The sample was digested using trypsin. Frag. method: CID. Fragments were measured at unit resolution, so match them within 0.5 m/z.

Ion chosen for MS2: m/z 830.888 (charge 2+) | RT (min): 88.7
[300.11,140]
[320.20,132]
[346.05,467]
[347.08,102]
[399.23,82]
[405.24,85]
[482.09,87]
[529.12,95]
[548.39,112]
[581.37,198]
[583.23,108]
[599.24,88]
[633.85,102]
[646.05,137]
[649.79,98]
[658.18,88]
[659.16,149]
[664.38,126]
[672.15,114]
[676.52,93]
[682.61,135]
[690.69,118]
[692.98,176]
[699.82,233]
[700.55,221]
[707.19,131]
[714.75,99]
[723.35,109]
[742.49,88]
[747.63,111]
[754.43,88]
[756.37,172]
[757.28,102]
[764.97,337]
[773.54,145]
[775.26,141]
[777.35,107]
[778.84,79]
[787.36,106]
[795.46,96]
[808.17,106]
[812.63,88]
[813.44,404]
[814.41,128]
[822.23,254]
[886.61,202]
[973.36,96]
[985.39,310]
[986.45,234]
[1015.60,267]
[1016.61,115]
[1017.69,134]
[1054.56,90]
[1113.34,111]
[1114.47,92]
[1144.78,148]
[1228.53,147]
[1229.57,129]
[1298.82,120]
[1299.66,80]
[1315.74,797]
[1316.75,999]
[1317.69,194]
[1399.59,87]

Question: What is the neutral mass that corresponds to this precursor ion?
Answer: 1659.761 Da [(m/z − 1.00728) × 2].

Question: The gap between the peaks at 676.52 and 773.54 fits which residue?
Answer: The distance between the peaks is 97.02, which fits the residue mass of proline (P), 97.05.

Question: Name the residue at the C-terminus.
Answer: That is aspartate (D).

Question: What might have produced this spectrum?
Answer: VYGIDKPLEEGNPDD (confidence 99%)

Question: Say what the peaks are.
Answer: 346.05 is y3 | 646.05 is y6 | 775.26 is y7 | 985.39 is y9 | 1113.34 is y10 | 1228.53 is y11 | 699.82 is y13++ | 320.20 is b3 | 548.39 is b5 | 676.52 is b6 | 773.54 is b7 | 886.61 is b8 | 1015.60 is b9 | 1144.78 is b10 | 1315.74 is b12 | 756.37 is b7-NH3 | 405.24 is a4 | 822.23 is p-H2O++ | 757.28 is b7-NH3 isotope | 986.45 is y9 isotope | 1016.61 is b9 isotope | 1114.47 is y10 isotope | 1229.57 is y11 isotope

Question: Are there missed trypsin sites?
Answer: No missed sites.